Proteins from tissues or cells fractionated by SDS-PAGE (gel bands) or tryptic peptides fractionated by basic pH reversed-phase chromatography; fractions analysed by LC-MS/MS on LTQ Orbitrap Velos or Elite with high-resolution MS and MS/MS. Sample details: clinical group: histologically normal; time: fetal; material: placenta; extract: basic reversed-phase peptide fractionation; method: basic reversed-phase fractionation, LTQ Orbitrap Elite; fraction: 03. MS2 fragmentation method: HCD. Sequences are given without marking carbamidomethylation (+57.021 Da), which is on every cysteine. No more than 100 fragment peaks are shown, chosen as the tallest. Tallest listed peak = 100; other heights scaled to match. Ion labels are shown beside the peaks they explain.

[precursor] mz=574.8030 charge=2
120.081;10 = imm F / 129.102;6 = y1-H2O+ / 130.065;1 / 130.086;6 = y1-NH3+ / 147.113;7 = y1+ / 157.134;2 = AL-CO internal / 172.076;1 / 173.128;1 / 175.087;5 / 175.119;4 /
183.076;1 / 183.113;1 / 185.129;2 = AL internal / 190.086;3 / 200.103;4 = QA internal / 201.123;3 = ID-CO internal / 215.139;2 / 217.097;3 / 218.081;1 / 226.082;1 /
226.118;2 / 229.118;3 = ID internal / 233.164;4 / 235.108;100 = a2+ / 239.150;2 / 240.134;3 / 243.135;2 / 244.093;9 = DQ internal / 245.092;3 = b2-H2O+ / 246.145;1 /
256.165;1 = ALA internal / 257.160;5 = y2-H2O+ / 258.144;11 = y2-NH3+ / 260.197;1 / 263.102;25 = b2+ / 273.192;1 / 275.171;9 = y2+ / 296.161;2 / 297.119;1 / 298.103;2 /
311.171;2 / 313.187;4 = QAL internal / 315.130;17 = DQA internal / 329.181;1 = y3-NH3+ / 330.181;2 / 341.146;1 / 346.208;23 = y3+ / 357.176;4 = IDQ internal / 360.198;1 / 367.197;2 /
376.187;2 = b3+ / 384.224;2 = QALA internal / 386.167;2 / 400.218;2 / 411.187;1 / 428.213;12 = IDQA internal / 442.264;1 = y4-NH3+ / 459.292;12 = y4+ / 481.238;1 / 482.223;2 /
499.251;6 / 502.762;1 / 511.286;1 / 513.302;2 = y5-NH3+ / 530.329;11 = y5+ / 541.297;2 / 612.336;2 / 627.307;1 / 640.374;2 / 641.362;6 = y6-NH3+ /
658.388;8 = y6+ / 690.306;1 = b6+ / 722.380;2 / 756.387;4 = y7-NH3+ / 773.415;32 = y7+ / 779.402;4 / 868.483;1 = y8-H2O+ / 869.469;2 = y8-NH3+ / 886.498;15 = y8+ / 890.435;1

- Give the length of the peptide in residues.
  The peptide has 10 residues.

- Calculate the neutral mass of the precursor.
  (m/z − 1.00728) × 2 = 1147.591 Da.

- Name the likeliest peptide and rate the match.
  DFIDQALAQK
Confidence in the match: 0.99
Lower-ranked matches: none in contention